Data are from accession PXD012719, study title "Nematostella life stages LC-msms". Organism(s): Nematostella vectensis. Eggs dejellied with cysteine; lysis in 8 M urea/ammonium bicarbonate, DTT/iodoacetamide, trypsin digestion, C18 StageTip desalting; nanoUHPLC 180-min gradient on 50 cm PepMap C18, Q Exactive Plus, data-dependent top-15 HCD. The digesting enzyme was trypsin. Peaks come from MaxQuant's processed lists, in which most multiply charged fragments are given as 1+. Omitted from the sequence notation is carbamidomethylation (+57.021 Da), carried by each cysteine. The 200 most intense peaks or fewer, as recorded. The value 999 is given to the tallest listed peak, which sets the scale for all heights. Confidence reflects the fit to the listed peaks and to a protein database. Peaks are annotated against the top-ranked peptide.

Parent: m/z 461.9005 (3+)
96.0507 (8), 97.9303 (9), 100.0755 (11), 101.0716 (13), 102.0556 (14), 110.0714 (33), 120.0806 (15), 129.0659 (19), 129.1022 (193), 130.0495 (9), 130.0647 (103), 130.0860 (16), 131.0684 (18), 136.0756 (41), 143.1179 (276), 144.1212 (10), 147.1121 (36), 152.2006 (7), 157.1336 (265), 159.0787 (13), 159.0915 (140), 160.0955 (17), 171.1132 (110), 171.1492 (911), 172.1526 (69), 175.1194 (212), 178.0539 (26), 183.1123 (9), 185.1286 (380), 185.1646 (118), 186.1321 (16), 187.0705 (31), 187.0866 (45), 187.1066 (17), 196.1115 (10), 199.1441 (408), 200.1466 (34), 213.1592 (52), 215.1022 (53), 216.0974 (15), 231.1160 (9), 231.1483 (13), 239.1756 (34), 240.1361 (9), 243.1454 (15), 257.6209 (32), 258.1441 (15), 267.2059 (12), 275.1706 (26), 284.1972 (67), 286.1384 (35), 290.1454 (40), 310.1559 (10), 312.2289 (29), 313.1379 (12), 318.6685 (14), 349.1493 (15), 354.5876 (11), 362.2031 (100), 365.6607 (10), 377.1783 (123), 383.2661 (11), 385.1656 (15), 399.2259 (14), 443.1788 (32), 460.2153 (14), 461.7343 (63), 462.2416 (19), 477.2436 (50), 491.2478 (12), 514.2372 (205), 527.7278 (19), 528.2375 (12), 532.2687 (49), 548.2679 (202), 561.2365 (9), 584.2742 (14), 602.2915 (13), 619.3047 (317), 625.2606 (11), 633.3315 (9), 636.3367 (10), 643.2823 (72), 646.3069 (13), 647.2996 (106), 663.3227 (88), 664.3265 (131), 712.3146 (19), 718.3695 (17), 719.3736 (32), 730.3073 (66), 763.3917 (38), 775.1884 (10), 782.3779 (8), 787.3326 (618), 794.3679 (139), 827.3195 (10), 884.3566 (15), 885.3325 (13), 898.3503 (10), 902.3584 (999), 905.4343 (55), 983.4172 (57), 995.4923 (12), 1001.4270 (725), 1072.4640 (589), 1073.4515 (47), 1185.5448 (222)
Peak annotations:
102.06,immonium E
110.07,immonium H
143.12,int(AV-CO)
144.12,int(AV-CO) 13C
157.13,int(IA-CO)
171.11,int(AV)
171.15,a2+
172.15,a2+ 13C
175.12,y1+
185.13,int(IA)
185.16,int(VI-CO)
186.13,int(IA) 13C
187.11,int(VD-CO)
199.14,b2+
200.15,b2+ 13C
213.16,int(VI)
215.10,int(VD)
257.62,y4++
284.20,int(VIA)
286.14,int(AVD)
290.15,y2+
312.23,b3+
313.14,y5-H2O++
365.66,y6++
377.18,y3+
383.27,b4+
385.17,y7-H2O++
399.23,int(IAVD)
514.24,y4+
527.73,y10-H2O++
584.27,y11-H2O++
643.28,y5+
730.31,y6+
787.33,y7+
884.36,y8-H2O+
885.33,y8-NH3+
902.36,y8+
983.42,y9-H2O+
1001.43,y9+
1072.46,y10+
1185.54,y11+
Possible sequences:
#1 VVIAVDGSEHSDR - 99%
Modifications: none; Chemical formula: C57H94N18O22; Calculated monoisotopic mass: 1382.6790 Da; Error: +0.5 ppm; Share of listed intensity explained: 73%; Bond coverage: 11 of 12; Observed mass: 1382.680 Da; Stretches of unproven order: none